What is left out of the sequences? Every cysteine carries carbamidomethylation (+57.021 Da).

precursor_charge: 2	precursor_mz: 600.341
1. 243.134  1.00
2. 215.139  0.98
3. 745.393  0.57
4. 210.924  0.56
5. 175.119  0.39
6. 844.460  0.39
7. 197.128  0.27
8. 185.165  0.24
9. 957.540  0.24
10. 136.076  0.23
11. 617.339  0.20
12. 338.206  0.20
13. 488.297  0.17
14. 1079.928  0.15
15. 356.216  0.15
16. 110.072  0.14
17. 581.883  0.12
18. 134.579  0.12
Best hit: ELLVQEANKR - firm, 99%
PTMs: none
Formula: C51H90N16O17
Calculated monoisotopic mass: 1198.6670 Da
Intensity explained: 70%
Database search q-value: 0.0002
Protein's organism: Cupriavidus necator
What each peak is:
b2: 243.134
a2: 215.139
y6: 745.393
y1: 175.119
y7: 844.460
y8: 957.540
y5: 617.339
b3-H2O: 338.206
y4: 488.297
b3: 356.216

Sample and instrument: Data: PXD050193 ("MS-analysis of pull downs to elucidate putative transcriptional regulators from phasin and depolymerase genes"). The sample was obtained from Cupriavidus necator H16. Sample conditions: strain: Re2058/pCB113 (derived from H16); material: promoter pull-down eluate from crude protein extract; medium: mineral salts medium with canola oil and urea; treatment: promoter DNA pull-down. Proteins were subjected to digestion with trypsin. MS/MS acquired on Q Exactive HF. Note that fragments of known charge are reported as if singly charged.